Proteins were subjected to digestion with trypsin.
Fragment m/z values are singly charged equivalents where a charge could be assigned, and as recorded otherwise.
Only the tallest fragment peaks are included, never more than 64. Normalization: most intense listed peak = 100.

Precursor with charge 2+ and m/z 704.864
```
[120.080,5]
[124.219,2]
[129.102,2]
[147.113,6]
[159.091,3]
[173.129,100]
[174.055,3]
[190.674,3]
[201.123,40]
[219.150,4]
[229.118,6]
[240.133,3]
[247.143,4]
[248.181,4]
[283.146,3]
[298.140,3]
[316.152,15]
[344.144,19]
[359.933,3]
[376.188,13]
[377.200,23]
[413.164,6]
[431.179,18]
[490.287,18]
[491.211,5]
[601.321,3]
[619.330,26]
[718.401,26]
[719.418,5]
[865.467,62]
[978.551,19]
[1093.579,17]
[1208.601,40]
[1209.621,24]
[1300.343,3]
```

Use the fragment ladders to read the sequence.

With a charge of 2+, the precursor at m/z 704.864 amounts to 1407.713 Da as a neutral molecule.

y ladder from the C-terminus, baseline water + proton = 19.018:
y1 147.113: +128.095 = K
y3 377.200: +230.087 = a gap that may be E + T (this step gives no order)
y4 490.287: +113.087 = L/I
y5 619.330: +129.043 = E
y6 718.401: +99.071 = V
y7 865.467: +147.066 = F
y8 978.551: +113.084 = L/I
y9 1093.579: +115.028 = D
y10 1208.601: +115.022 = D
From the final y ion to the whole peptide (MH+): 200.12 = a gap that may be L/I + S, or T + V (this step gives no order)

b ladder, starting at 1.007 for a proton, read from the N-terminus:
b2 201.123: +200.116 = a gap that may be L/I + S, or T + V (this step gives no order)
b3 316.152: +115.029 = D
b4 431.179: +115.027 = D

Sequence with mass gaps: {200.116}DDLFVEL{230.087}K. L is written for L/I.

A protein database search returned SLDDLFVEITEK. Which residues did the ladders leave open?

SL weighs 200.116, for the gap of 200.116.
TE weighs 230.090, for the gap of 230.087.
Peptide mass: 1407.713 Da (calculated).

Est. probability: 99%
Explained peaks: 120.080 = Imm-F, 129.102 = y1-H2O+, 147.113 = y1+, 173.129 = a2+, 201.123 = b2+, 219.150 = int FV-CO, 229.118 = int LD, 247.143 = int FV, 298.140 = b3-H2O+, 316.152 = b3+, 344.144 = int LDD, 376.188 = int DLF, 377.200 = y3+, 413.164 = b4-H2O+, 431.179 = b4+, 490.287 = y4+, 491.211 = int DDLF, 601.321 = y5-H2O+, 619.330 = y5+, 718.401 = y6+, 865.467 = y7+, 978.551 = y8+, 1093.579 = y9+, 1208.601 = y10+